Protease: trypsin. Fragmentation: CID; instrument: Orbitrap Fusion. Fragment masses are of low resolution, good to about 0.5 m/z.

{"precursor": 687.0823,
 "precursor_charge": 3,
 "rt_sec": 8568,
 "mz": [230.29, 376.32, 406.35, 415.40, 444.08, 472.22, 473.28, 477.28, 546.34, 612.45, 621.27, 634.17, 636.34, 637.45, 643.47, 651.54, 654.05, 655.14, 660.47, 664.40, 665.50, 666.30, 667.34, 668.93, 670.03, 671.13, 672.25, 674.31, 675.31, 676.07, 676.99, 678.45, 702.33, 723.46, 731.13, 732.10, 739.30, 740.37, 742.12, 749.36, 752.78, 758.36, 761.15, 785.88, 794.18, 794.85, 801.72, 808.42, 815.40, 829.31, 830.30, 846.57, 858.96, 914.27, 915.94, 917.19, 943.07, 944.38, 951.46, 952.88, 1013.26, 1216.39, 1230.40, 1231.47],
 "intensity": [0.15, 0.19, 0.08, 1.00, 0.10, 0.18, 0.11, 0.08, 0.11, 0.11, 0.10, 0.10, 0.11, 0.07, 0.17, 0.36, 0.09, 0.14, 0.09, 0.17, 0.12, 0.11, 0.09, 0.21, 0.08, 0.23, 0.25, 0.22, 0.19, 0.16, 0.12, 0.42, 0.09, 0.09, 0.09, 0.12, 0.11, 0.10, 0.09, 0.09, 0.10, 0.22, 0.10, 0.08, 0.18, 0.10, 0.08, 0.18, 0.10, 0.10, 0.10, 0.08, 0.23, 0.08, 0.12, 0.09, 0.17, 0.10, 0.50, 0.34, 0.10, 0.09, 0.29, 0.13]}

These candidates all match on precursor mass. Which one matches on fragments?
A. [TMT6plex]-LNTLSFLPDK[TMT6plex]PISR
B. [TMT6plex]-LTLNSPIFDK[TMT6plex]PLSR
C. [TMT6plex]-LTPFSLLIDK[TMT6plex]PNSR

B, [TMT6plex]-LTLNSPIFDK[TMT6plex]PLSR. Totals of matched b and y ions: 13 for A, 15 for B and 9 for C.

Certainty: 99%
Fragment assignments: 472.22 -> y4, 829.31 -> y5 +K[TMT6plex], 415.40 -> y5^2+, 944.38 -> y6 +D, 546.34 -> y7^2+ +F, 651.54 -> y9^2+ +PI, 808.42 -> y12^2+ +LNS, 858.96 -> y13^2+ +T, 444.08 -> b2 +[TMT6plex]-LT, 671.13 -> b4 +LN, 758.36 -> b5 +S, 1230.40 -> b9, 794.18 -> b10^2+ +K[TMT6plex], 943.07 -> b13^2+ +PLS, 1231.47 -> b9 M+1